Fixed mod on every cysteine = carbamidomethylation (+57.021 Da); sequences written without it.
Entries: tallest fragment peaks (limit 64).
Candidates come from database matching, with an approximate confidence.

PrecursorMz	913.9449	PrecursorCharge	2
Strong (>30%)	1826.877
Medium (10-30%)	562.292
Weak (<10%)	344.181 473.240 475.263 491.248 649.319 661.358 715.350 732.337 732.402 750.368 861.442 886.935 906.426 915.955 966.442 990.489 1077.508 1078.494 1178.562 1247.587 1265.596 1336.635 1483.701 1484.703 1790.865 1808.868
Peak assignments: 344.181 b2, 473.240 b3-18, 475.263 y4, 491.248 b3, 562.292 b4, 649.319 b5, 661.358 y6, 732.402 y7, 750.368 b6, 861.442 y8, 966.442 b8, 990.489 y9, 1077.508 y10, 1178.562 y11, 1247.587 b11-18, 1265.596 b11, 1336.635 y13, 1483.701 y14, 1484.703 y14 13C, 1826.877 prec
Plausible peptides:
1) EK[+86.0368]FASTSEEAVSAQTR, probability 90%
Modifications: hydroxyisobutyrylation on K2
Formula: C76H123N21O31
Calculated mass: 1825.8694 Da
Error: +3.2 ppm
Matched intensity: 91%
Cleavages seen: 11 of 15
Species: Mus musculus
Neutral mass: 1825.875 Da
Stretches of unproven order: E1-K2, A13-R16

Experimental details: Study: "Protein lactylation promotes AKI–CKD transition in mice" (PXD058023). Biological source: Mus musculus. Conditions of this sample: material: kidney. Peptides were generated by digestion with trypsin. Instrument | timsTOF Pro. Processing: isotope clusters collapsed and converted to charge 1; other peaks left as measured.